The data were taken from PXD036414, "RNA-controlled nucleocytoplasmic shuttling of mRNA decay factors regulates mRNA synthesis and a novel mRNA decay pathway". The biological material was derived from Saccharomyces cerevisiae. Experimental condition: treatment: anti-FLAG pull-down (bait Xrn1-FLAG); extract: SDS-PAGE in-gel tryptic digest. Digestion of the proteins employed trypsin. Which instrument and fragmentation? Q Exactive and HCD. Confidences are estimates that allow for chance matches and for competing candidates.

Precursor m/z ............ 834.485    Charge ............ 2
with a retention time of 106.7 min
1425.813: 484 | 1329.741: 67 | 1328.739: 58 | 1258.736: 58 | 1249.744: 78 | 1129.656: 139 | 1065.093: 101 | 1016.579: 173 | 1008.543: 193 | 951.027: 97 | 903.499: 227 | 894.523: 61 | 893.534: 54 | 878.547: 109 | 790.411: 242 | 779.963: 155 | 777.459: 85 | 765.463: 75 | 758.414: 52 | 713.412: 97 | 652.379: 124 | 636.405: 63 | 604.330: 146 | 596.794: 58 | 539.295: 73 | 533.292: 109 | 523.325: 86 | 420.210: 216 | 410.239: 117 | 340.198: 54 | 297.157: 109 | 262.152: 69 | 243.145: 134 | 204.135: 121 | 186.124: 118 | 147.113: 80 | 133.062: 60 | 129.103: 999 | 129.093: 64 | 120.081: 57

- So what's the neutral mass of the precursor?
  From (m/z − 1.00728) × 2 we get 1666.955 Da.

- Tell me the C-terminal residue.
  Residue: lysine (K).

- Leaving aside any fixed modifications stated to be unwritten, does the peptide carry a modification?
  No modification to report.

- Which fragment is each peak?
  147.113 = y1 | 204.135 = y2 | 420.210 = y4 | 533.292 = y5 | 604.330 = y6 | 790.411 = y7 | 903.499 = y8 | 1016.579 = y9 | 1129.656 = y10 | 1425.813 = y13 | 713.412 = y13²⁺ | 777.459 = y14²⁺ | 243.145 = b3 | 340.198 = b4 | 539.295 = b6 | 652.379 = b7 | 765.463 = b8 | 878.547 = b9 | 129.103 = y1-H2O | 186.124 = y2-H2O | 297.157 = internal PAQ | 410.239 = internal PAQL | 523.325 = internal PAQLI | 636.405 = internal PAQLII

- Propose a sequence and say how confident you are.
  * GGKPAQLIIWALSEGK - 0.90

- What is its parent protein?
  Eukaryotic translation initiation factor 2A (YGR054W, P53235), residues 205 to 220.

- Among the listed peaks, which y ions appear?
  y1, y2, y4, y5, y6, y7, y8, y9, y10, y13 and y14.

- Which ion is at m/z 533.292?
  m/z 533.292 is due to y5, that is, the last 5 residues (LSEGK), charge 1+.